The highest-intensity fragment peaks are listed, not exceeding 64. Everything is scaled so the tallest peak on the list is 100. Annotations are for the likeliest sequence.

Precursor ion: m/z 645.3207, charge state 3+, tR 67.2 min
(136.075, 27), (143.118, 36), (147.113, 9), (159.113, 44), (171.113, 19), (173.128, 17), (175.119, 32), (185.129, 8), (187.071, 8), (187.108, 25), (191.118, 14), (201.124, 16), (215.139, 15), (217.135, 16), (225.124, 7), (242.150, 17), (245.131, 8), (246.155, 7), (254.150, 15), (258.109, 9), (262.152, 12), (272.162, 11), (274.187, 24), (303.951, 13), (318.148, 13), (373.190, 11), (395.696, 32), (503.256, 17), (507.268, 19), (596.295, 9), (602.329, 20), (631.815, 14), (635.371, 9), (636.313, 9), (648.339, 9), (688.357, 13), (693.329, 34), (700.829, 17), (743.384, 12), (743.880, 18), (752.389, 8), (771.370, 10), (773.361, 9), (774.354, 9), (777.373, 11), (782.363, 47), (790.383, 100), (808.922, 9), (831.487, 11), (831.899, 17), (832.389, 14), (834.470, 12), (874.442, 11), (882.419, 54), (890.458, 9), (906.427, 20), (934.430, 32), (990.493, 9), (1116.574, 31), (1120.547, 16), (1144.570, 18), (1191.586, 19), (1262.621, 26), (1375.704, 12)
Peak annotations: no ion series assigned
Call: no confident match
Measured neutral mass: 1932.940 Da

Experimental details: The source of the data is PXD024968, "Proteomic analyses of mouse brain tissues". Derived from Mus musculus. Digestion was done with trypsin. Measured on Q Exactive HF (HCD).